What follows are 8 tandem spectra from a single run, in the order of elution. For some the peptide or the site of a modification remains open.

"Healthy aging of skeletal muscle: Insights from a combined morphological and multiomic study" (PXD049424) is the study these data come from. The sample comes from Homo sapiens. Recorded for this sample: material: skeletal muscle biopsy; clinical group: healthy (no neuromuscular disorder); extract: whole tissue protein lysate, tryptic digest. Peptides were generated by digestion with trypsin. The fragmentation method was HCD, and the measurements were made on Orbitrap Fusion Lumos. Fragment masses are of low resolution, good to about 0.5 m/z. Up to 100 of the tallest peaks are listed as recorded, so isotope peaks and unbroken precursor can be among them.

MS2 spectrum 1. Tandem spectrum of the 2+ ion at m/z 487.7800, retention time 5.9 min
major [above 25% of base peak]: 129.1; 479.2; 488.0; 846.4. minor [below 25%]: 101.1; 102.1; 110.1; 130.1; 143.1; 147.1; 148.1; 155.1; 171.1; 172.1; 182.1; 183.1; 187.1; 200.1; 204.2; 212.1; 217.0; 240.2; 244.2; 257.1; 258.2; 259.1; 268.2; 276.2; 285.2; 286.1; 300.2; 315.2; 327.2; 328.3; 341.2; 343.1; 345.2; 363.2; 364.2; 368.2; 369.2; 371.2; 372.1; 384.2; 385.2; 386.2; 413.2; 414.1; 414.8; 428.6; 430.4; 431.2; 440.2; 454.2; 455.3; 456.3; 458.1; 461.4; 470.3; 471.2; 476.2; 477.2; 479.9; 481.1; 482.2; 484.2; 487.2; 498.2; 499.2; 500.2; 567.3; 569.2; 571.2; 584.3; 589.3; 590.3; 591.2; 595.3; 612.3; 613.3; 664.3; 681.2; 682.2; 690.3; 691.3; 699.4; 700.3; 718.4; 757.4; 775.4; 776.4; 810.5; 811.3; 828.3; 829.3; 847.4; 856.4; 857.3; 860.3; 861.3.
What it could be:
  KAGEILSEK: low, 50%
  KAGELISEK: low, 50%
Annotation (best match):
147.1,y(1) +K
276.2,y(2) +E
363.2,y(3) +S
476.2,y(4) +L
589.3,y(5) +I
718.4,y(6) +E
775.4,y(7) +G
846.4,y(8) +A
200.1,b(2) +KA
257.1,b(3) +G
386.2,b(4) +E
499.2,b(5) +I
612.3,b(6) +L
699.4,b(7) +S
828.3,b(8) +E
129.1,y(1)-H2O
258.2,y(2)-H2O
345.2,y(3)-H2O
757.4,y(7)-H2O
182.1,b(2)-H2O
183.1,b(2)-NH3
368.2,b(4)-H2O
369.2,b(4)-NH3
482.2,b(5)-NH3
595.3,b(6)-NH3
810.5,b(8)-H2O
101.1,a(1)
479.2,prec-H2O^2
364.2,y(3) iso1
477.2,y(4) iso1
590.3,y(5) iso1
613.3,b(6) iso1
776.4,y(7) iso1
811.3,b(8)-H2O iso1
847.4,y(8) iso1

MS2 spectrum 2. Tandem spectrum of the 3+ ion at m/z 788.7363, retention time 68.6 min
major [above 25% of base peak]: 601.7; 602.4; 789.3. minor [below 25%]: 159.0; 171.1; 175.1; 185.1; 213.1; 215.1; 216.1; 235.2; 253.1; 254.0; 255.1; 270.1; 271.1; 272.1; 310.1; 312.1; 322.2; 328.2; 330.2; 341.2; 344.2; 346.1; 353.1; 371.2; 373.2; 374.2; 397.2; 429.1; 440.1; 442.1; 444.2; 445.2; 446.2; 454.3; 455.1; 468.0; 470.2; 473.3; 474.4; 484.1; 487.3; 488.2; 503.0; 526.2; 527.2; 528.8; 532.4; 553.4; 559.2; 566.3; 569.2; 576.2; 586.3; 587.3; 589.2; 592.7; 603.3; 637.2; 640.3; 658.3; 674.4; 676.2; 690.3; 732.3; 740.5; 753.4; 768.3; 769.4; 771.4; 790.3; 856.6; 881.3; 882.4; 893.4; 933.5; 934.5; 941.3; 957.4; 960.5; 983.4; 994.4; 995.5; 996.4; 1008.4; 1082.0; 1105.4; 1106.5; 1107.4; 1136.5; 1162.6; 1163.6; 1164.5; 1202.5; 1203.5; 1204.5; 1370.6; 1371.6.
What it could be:
  DSPFIAHILPAPPDC[Carbamidomethyl]FPDKVK: high, 99%
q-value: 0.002; Residues whose order the peaks leave open: D1-S2, P3-H7, C15-F16, P17-D18, K19-K21
Annotation:
374.2,y(3) +KVK
586.3,y(5) +PD
893.4,y(7) +C[Carbamidomethyl]F
1008.4,y(8) +D
1105.4,y(9) +P
553.4,y(9)^2
1202.5,y(10) +P
601.7,y(10)^2
637.2,y(11)^2 +A
1370.6,y(12) +P
1082.0,y(19)^2
768.3,b(7)
881.3,b(8) +I
994.4,b(9) +L
1162.6,b(11) +PA
429.1,b(4)-H2O
882.4,b(8) iso1
1106.5,y(9) iso1
1163.6,b(11) iso1
1203.5,y(10) iso1

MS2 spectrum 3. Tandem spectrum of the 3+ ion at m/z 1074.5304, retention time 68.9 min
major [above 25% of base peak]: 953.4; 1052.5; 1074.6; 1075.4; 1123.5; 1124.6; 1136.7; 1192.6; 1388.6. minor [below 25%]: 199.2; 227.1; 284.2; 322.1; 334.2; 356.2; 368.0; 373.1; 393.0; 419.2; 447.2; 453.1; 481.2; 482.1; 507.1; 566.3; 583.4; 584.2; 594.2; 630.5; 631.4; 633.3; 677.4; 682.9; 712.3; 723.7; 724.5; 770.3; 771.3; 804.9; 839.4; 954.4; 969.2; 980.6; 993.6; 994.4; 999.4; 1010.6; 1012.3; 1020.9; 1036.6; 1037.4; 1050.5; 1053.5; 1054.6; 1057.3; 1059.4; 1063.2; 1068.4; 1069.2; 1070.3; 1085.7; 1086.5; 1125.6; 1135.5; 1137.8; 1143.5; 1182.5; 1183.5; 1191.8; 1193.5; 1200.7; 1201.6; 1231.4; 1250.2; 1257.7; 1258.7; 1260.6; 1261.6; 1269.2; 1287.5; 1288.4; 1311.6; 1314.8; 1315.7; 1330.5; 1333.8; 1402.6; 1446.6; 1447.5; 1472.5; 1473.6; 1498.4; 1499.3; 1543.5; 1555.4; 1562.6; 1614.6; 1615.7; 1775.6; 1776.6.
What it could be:
  ILGYFLDQHDSEELDWHAVNQQPIPTR: high, 99%
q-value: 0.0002; Residues whose order the peaks leave open: H9-D10, S11-D15, P23-I24, P25-R27
Annotation:
373.1,y(3) +PTR
583.4,y(5) +PI
839.4,y(7) +QQ
953.4,y(8) +N
1052.5,y(9) +V
1123.5,y(10) +A
1260.6,y(11) +H
1446.6,y(12) +W
1010.6,y(17)^2
1136.7,y(19)^2 +HD
1200.7,y(20)^2 +Q
1257.7,y(21)^2 +D
1314.8,y(22)^2 +L
1388.6,y(23)^2 +F
1498.4,y(25)^2 +GY
999.4,y(25)^3
227.1,b(2) +IL
284.2,b(3) +G
447.2,b(4) +Y
594.2,b(5) +F
1085.7,b(18)^2
1135.5,b(19)^2 +V
199.2,a(2)
419.2,a(4)
566.3,y(5)-NH3 or a(5)
584.2,y(5) iso1
954.4,y(8) iso1
1053.5,y(9) iso1
1124.6,y(10) iso1
1261.6,y(11) iso1
1447.5,y(12) iso1

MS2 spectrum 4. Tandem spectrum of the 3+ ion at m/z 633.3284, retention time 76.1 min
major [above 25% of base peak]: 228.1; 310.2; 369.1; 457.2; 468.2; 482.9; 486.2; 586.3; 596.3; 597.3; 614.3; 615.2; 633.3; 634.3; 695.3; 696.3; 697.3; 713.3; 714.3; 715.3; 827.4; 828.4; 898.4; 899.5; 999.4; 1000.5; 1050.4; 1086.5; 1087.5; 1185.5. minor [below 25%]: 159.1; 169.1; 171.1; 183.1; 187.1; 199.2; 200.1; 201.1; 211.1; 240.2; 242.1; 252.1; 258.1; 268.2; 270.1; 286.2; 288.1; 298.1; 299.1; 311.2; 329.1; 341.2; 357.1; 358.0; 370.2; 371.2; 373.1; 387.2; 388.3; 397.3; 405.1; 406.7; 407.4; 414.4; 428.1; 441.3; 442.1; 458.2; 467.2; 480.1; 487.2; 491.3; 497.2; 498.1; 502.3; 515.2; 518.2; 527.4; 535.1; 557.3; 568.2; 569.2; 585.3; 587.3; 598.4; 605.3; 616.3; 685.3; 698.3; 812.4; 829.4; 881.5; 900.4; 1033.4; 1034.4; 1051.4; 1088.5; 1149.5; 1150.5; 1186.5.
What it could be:
  VQAESVVVSTAIQEFYK: fairly high, 90%
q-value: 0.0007; Residues whose order the peaks leave open: V1-Q2, Y16-K17
Annotation:
310.2,y(2) +YK
457.2,y(3) +F
586.3,y(4) +E
714.3,y(5) +Q
827.4,y(6) +I
898.4,y(7) +A
999.4,y(8) +T
1086.5,y(9) +S
1185.5,y(10) +V
228.1,b(2) +VQ
299.1,b(3) +A
428.1,b(4) +E
515.2,b(5) +S
614.3,b(6) +V
713.3,b(7) +V
812.4,b(8) +V
406.7,b(8)^2
568.2,y(4)-H2O
497.2,b(5)-H2O
596.3,b(6)-H2O
695.3,b(7)-H2O
527.4,b(11)-H2O^2
685.3,a(7)
881.5,b(9)-H2O or y(7)-NH3
587.3,y(4) iso1
715.3,y(5) iso1
828.4,y(6) iso1
1087.5,y(9) iso1
1186.5,y(10) iso1

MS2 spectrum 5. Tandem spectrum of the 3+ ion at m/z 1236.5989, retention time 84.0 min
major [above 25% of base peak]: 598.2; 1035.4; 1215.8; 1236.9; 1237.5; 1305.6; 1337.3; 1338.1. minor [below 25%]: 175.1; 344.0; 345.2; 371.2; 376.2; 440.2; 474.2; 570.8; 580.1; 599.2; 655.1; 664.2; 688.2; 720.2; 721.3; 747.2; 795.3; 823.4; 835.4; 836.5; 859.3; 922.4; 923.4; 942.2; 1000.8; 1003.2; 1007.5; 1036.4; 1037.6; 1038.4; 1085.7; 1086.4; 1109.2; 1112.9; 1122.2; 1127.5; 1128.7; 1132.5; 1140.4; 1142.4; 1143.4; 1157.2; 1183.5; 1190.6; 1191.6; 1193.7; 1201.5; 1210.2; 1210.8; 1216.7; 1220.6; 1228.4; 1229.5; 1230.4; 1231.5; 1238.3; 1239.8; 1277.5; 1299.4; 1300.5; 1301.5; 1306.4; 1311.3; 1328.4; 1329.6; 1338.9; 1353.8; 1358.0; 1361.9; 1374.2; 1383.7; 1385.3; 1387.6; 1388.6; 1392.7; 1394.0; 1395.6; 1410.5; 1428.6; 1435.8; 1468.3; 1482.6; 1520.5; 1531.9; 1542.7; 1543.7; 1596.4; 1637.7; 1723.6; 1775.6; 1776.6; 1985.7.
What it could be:
  KIEFEQFLPM[Oxidation]MQAISNNKDQATYEDFVEGLR: low, 50%
  KIEFEQFLPMM[Oxidation]QAISNNKDQATYEDFVEGLR: low, 45%
Annotation (best match):
175.1,y(1) +R
345.2,y(3) +GL
474.2,y(4) +E
720.2,y(6) +FV
835.4,y(7) +D
1127.5,y(9) +YE
1228.4,y(10) +T
1299.4,y(11) +A
1542.7,y(13) +DQ
1985.7,y(17)
1085.7,y(19)^2 +AI
1337.3,y(23)^2
1394.0,y(24)^2 +L
371.2,b(3) +KIE
922.4,b(7)
1035.4,b(8) +L
1132.5,b(9) +P
1410.5,b(11) +M[Oxidation]M
1520.5,b(12)-H2O
1231.5,b(21)-H2O^2
1007.5,a(8)

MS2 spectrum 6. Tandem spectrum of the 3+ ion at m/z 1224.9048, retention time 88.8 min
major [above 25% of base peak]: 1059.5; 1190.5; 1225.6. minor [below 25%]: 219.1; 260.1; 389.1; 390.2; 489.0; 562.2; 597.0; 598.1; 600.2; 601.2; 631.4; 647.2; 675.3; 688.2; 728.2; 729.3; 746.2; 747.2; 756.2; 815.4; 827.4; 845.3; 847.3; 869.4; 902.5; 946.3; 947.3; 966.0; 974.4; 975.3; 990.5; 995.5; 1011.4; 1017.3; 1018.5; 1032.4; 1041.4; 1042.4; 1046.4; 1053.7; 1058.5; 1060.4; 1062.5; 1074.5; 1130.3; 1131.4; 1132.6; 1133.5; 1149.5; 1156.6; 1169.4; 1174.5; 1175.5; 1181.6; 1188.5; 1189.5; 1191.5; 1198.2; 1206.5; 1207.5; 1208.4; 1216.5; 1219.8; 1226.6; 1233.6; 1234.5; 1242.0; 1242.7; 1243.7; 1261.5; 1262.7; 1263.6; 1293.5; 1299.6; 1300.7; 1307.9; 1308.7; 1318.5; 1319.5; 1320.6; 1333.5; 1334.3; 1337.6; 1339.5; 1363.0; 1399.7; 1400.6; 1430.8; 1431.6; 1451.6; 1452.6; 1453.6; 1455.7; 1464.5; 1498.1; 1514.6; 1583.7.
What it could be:
  MKEEEVEALMAGQEDSNGC[Carbamidomethyl]INYEAFVKHIMSI: fairly high, 90%
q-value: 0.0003; Residues whose order the peaks leave open: M1-K2, A8-L9, Q13-G18, C19-I20, E23-A24, H28-M30, S31-I32
Annotation:
219.1,y(2) +SI
600.2,y(5) +HIM
728.2,y(6) +K
827.4,y(7) +V
974.4,y(8) +F
1174.5,y(10) +EA
1337.6,y(11) +Y
1451.6,y(12) +N
1206.5,y(21)^2
1242.0,y(22)^2 +A
1399.7,y(25)^2 +ALM
260.1,b(2) +MK
389.1,b(3) +E
647.2,b(5) +EE
746.2,b(6) +V
1059.5,b(9) +EAL
1190.5,b(10) +M
1261.5,b(11) +A
631.4,b(11)^2
1318.5,b(12) +G
975.3,b(18)^2
1156.6,y(10)-H2O
1320.6,y(11)-NH3
1041.4,b(9)-H2O
966.0,b(18)-H2O^2
847.3,a(7)
946.3,b(8) or b(17)^2
747.2,b(6) iso1
1191.5,b(10) iso1
1262.7,b(11) iso1
1319.5,b(12) iso1
1452.6,y(12) iso1

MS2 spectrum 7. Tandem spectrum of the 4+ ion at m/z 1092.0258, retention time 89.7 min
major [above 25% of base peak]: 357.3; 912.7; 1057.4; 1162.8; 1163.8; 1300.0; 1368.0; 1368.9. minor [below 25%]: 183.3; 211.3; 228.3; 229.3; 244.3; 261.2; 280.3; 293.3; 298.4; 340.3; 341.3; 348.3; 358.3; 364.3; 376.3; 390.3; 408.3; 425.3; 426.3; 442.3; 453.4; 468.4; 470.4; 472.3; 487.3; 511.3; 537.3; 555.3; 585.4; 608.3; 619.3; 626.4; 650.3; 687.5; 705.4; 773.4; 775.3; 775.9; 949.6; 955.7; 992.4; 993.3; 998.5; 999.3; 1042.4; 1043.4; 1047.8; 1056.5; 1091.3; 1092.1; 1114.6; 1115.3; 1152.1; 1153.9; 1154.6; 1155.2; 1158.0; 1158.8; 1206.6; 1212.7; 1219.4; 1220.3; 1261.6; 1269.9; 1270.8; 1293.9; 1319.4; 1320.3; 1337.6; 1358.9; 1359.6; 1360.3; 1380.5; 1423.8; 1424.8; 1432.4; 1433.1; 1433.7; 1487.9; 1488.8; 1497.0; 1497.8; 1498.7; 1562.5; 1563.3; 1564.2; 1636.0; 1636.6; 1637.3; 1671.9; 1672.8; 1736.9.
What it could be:
  LNEIDFYEAFMEEPVTIPDKPNSEEEIVNFVEEHRR: high, 99%
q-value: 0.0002; Residues whose order the peaks leave open: L1-N2, F6-Y7, E8-A9, P18-D19, K20-E33, H34-R36
Annotation:
468.4,y(3) +HRR
1056.5,y(17)^2
1162.8,y(19)^2 +PD
1219.4,y(20)^2 +I
1269.9,y(21)^2 +T
1319.4,y(22)^2 +V
1368.0,y(23)^2 +P
1432.4,y(24)^2 +E
1497.0,y(25)^2 +E
1562.5,y(26)^2 +M
1636.0,y(27)^2 +F
1158.0,y(29)^3 +EA
228.3,b(2) +LN
357.3,b(3) +E
470.4,b(4) +I
585.4,b(5) +D
340.3,b(3)-NH3
358.3,b(3) iso1

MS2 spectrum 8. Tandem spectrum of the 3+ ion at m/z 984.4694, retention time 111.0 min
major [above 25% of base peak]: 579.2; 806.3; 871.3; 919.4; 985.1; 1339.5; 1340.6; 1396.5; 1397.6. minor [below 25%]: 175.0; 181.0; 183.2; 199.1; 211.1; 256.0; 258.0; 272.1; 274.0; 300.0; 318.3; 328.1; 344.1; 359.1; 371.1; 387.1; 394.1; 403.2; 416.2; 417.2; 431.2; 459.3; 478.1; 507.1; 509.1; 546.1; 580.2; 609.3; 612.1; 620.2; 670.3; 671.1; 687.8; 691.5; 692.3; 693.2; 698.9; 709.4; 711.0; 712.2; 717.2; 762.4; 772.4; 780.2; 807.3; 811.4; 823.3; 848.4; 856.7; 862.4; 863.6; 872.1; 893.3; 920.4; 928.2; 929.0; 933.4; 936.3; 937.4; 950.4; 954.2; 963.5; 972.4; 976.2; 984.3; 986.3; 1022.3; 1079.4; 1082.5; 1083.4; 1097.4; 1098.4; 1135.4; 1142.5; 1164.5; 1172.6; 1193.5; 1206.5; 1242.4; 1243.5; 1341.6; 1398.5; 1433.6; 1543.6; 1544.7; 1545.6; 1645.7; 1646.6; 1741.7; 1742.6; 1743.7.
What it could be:
  ASDLDDYLGFLPTFGPC[Carbamidomethyl]YINLYGSPR: high, 99%
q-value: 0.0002; Residues whose order the peaks leave open: A1-D3, D5-Y7, P12-T13
Annotation:
175.0,y(1) +R
272.1,y(2) +P
359.1,y(3) +S
416.2,y(4) +G
579.2,y(5) +Y
692.3,y(6) +L
806.3,y(7) +N
919.4,y(8) +I
1082.5,y(9) +Y
1242.4,y(10) +C[Carbamidomethyl]
1339.5,y(11) +P
670.3,y(11)^2
1396.5,y(12) +G
698.9,y(12)^2
1543.6,y(13) +F
772.4,y(13)^2
1741.7,y(15) +PT
871.3,y(15)^2
928.2,y(16)^2 +L
274.0,b(3) +ASD
387.1,b(4) +L
780.2,b(7) +DDY
893.3,b(8) +L
950.4,b(9) +G
1097.4,b(10) +F
256.0,b(3)-H2O
1079.4,b(10)-H2O
417.2,y(4) iso1
580.2,y(5) iso1
693.2,y(6) iso1
920.4,y(8) iso1
1098.4,b(10) iso1
1243.5,y(10) iso1
1397.6,y(12) iso1
1544.7,y(13) iso1
1742.6,y(15) iso1